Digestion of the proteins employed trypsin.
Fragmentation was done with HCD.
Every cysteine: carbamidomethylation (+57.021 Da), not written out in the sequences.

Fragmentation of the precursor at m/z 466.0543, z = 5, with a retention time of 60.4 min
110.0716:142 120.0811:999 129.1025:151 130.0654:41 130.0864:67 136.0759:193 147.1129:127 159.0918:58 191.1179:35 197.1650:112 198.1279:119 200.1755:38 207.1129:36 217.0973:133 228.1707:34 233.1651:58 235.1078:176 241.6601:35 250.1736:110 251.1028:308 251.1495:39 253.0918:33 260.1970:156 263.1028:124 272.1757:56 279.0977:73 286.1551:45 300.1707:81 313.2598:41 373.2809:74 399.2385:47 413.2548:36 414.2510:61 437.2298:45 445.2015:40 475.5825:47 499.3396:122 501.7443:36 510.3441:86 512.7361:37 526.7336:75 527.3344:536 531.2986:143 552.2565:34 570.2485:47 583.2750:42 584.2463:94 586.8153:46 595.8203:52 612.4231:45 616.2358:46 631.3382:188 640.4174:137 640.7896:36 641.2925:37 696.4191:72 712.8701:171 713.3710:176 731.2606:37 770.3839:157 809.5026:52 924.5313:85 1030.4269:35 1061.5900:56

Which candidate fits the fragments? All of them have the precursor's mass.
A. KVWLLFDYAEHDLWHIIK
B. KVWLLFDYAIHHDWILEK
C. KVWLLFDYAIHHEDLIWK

Selected: A, KVWLLFDYAEHDLWHIIK.

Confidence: confident, 99%
What each peak is: y1 +K 147.1129, y2 +I 260.1970, y3 +I 373.2809, y4 +H 510.3441, y5 +W 696.4191, y6 +L 809.5026, y7 +D 924.5313, y8 +H 1061.5900, y8++ 531.2986, y9++ +E 595.8203, y10++ +A 631.3382, y11++ +Y 712.8701, y11+++ 475.5825, y12++ +D 770.3839, b2 +KV 228.1707, b3 +W 414.2510, b4 +L 527.3344, b5 +L 640.4174, y1-H2O 129.1025, y1-NH3 130.0864, y9-H2O++ 586.8153, a2 200.1755, a4 499.3396, a5 612.4231, internal-YA-CO 207.1129, internal-YA 235.1078, internal-DY-CO 251.1028, internal-HI 251.1495, internal-HD 253.0918, internal-FD 263.1028, internal-WL-CO 272.1757, internal-DY 279.0977, internal-VW 286.1551, internal-WL 300.1707, internal-VWL 399.2385, internal-WLL 413.2548, internal-LWH 437.2298, internal-HDLW 552.2565, imm(H) 110.0716, imm(F) 120.0811, imm(Y) 136.0759, imm(W) 159.0918, y11++ iso1 713.3710